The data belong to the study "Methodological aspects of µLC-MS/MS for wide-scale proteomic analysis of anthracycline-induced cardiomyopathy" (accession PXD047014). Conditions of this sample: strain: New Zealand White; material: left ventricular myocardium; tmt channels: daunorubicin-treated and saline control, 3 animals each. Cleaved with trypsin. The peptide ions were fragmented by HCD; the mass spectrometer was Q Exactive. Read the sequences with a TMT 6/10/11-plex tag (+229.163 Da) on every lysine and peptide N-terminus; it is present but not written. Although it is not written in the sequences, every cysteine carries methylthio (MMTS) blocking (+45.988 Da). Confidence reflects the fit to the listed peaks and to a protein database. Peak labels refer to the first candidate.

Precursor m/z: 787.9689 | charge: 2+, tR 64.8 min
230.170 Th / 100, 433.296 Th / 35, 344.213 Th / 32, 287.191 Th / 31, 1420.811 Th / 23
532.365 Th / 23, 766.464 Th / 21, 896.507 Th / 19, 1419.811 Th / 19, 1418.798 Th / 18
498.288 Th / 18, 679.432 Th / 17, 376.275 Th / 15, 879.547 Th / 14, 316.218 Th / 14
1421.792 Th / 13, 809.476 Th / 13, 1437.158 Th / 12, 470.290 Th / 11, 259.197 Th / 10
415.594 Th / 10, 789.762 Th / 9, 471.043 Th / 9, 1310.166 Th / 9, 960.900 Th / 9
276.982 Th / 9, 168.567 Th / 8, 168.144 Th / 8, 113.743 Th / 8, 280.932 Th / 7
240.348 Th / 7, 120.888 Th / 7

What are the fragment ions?
  376.275 y1 +K
  433.296 y2 +G
  532.365 y3 +V
  679.432 y4 +F
  766.464 y5 +S
  879.547 y6 +L
  287.191 b1 +G
  344.213 b2 +G
  498.288 b4 +PG
  809.476 b7 +PTL
  896.507 b8 +S
  259.197 a1
  316.218 a2
  470.290 a4
  230.170 whole tag

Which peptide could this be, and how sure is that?
GGPGPTLSFVGK (prob. 0.99)

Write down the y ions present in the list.
y1, y2, y3, y4, y5 and y6.

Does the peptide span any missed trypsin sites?
None present.